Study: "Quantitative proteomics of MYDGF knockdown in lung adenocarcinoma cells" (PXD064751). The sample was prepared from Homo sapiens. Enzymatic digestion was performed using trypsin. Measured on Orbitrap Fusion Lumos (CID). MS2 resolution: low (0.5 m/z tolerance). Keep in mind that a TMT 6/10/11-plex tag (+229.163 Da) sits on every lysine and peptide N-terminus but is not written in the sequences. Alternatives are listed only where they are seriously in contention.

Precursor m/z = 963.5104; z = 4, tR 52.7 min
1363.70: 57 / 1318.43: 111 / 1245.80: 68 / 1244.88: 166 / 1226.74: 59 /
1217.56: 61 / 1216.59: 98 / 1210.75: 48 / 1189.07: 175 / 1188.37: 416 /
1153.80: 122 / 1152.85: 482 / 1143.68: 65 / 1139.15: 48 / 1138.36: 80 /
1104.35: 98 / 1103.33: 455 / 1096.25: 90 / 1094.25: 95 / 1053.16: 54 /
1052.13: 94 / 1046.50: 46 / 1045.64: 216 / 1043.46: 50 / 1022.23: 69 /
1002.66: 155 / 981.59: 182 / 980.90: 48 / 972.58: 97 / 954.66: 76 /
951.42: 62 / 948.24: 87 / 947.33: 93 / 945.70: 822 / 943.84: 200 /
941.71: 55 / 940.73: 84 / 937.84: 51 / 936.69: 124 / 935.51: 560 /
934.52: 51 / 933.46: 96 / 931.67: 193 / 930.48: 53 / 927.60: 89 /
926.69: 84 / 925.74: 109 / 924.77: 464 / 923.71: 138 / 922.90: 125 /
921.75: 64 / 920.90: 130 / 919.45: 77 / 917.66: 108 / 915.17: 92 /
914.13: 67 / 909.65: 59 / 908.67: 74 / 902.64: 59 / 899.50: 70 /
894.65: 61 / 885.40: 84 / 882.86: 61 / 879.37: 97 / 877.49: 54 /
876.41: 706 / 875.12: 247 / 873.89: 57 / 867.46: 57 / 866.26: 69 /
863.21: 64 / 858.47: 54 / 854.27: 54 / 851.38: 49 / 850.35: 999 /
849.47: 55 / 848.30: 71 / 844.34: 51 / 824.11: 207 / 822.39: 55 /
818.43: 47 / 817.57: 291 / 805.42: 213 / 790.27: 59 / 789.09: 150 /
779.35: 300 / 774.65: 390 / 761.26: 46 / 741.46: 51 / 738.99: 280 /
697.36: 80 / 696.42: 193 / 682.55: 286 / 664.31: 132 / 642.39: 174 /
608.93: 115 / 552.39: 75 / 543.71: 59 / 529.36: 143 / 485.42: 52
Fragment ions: b12(2+) = 774.65, y14(2+) = 789.09, y15(2+) = 817.57, y16(2+) = 875.12, y24(3+) = 879.37, b6-18 = 899.50, b6 = 917.66, y17(2+) = 924.77, b16(2+) = 1002.66, y19(2+) = 1045.64, b17(2+) = 1052.13, y20(2+) = 1103.33, y21(2+) = 1152.85, y22(2+) = 1188.37, b9 = 1216.59, b9 isotope = 1217.56, y23(2+) = 1244.88, y24(2+) = 1318.43, b10 = 1363.70
Ranked matches: {"ALLENM[Oxidation]EGLFLAVDEIVDGGVILESDPQQVVHR": "90%"}
PTMs: oxidation on M6
Elemental formula: C167[13C]4H277N42[15N]O55S
Theoretical neutral mass: 3850.0025 Da
Precursor error: +2.6 ppm
Observed mass: 3850.012 Da